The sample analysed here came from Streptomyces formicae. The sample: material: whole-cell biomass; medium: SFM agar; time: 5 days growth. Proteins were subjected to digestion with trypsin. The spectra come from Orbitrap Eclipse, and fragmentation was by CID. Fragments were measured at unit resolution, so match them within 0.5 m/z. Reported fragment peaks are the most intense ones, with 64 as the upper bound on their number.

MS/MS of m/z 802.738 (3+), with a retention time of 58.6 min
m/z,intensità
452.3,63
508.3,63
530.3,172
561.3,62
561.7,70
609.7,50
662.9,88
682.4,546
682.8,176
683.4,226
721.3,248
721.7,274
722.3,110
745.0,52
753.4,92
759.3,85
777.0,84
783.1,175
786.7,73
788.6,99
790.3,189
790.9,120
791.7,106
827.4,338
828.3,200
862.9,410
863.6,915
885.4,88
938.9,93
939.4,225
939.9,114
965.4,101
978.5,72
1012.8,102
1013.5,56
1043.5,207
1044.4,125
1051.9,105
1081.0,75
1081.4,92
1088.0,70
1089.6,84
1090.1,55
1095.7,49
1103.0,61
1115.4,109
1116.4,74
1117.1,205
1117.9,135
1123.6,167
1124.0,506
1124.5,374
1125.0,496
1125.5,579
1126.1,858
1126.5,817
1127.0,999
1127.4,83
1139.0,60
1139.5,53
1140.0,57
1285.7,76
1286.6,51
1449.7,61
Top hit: [TMTpro]-FTEAPDRLESEPAEFHAR
Confidence: 99%
Not ruled out: none in contention
Modified residues: a TMTpro tag on the N-terminus | Formula: C100[13C]7H161N27[15N]2O34 | Matched intensity: 21% | Bond coverage: 10 of 17 | Source protein: Thymidylate kinase (tmk, A0A291QD58) | Precursor neutral mass: 2405.192 Da | Stretches of unproven order: T2-E3, P5-D6, L8-E9, S10-E11, P12-E14, A17-R18
Peaks accounted for: 530.3 (y4); 1043.5 (y9); 1285.7 (y11); 862.9 (y15(2+)); 978.5 (y17(2+)); 452.3 (b1); 753.4 (b4); 965.4 (b6); 561.3 (b7(2+)); 682.8 (b9(2+)); 790.3 (b11(2+)); 938.9 (b14(2+)); 1012.8 (b15(2+)); 1081.4 (b16(2+)); 721.3 (y12(2+) or b16(3+)); 827.4 (y7 or y14(2+)); 1044.4 (y9 M+1); 1286.6 (y11 M+1)